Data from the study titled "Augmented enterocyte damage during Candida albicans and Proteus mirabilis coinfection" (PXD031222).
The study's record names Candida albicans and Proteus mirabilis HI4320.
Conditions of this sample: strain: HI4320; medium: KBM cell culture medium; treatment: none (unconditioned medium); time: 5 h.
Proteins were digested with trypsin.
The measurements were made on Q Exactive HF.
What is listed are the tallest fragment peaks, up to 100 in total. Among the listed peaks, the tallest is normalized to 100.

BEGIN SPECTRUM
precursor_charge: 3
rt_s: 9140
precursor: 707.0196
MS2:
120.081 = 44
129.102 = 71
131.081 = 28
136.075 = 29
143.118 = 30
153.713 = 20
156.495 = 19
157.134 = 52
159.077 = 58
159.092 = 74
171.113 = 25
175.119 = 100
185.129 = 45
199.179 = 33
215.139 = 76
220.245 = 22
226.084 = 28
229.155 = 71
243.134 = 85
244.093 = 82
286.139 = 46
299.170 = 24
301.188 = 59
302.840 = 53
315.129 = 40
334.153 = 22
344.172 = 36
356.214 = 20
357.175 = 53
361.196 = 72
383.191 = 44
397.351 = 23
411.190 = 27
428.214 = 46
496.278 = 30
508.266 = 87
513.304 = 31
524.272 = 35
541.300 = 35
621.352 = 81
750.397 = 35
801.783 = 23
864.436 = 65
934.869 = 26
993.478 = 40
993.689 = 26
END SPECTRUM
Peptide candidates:
1) LANELLASADQENELFWR (0.99)
Molecular formula: C94H143N25O31
Matched intensity: 68%
Cleavages seen: 11 of 17
Species: Proteus mirabilis
Interpreted peaks: Imm-F = 120.081, int. AS-CO = 131.081, a2 = 157.134, int. AS = 159.077, Imm-W = 159.092, y1 = 175.119, b2 = 185.129, int. EL-CO = 215.139, int. NE-H2O = 226.084, int. EL = 243.134, int. NE = 244.093, b3 = 299.170, int. ANE = 315.129, int. FW = 334.153, y2-NH3 = 344.172, int. NEL = 357.175, y2 = 361.196, b4-NH3 = 411.190, b4 = 428.214, y3 = 508.266, a5 = 513.304, b5-NH3 = 524.272, b5 = 541.300, y4 = 621.352, y5 = 750.397, y6 = 864.436, y7 = 993.478